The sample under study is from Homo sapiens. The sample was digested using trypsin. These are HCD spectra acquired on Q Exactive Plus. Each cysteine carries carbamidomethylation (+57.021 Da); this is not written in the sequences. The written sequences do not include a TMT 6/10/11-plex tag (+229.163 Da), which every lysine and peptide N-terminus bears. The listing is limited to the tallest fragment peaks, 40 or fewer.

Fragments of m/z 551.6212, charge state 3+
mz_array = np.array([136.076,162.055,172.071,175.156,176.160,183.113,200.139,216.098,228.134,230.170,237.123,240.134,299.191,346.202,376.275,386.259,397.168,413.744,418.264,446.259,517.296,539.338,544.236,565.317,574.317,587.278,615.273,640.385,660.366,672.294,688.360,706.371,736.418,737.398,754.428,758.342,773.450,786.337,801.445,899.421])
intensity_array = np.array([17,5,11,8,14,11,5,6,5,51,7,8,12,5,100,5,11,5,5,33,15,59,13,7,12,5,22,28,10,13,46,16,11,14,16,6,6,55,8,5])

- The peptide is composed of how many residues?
  A total of 10 residues.

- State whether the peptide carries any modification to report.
  Yes, it bears phosphorylation on S1.

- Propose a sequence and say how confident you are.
  * S[Phospho]FAGNLNTYK (99%)

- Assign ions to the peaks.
  - y1, 376.28
- y2, 539.34
- b5, 786.34
- intact tag, 230.17
- b5-H3PO4, 688.36
- b2-H3PO4, 446.26
- y3, 640.39
- b3, 615.27
- imm Y, 136.08
- y4, 754.43
- b3-H3PO4, 517.30
- y4-NH3, 737.40
- b4, 672.29
- b2, 544.24
- b4-H3PO4, 574.32
- internal GN, 172.07
- b1, 397.17
- y4-H2O, 736.42
- b6-H3PO4, 801.45
- internal NT, 216.10
- a5, 758.34
- internal NL, 228.13
- b6, 899.42
- a3, 587.28
- internal NL-CO, 200.14